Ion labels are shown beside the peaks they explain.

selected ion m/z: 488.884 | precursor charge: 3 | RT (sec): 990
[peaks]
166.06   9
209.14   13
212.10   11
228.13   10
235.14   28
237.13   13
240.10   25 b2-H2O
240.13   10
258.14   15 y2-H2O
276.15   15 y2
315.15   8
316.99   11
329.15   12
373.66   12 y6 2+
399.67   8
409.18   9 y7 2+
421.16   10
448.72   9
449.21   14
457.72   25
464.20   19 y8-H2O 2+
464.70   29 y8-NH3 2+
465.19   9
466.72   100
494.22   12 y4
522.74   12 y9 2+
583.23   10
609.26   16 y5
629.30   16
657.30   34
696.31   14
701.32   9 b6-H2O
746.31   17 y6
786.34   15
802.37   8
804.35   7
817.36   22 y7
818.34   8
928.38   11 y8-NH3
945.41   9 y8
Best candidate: EQYVQAHDSMEK - 99%
Share of listed intensity explained: 36%
Cleavages seen: 7 of 11
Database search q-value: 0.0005
Observed mass: 1463.630 Da

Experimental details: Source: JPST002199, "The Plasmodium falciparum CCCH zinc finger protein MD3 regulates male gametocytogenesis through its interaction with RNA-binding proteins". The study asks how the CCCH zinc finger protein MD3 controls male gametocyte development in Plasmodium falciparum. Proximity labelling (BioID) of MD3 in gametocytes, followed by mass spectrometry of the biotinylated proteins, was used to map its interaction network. BioID proximity labelling in gametocytes, streptavidin enrichment of biotinylated proteins, then LC-MS/MS proteomics. Sample details: organism: Plasmodium falciparum. Digestion was done with trypsin. Fragmentation mode: HCD.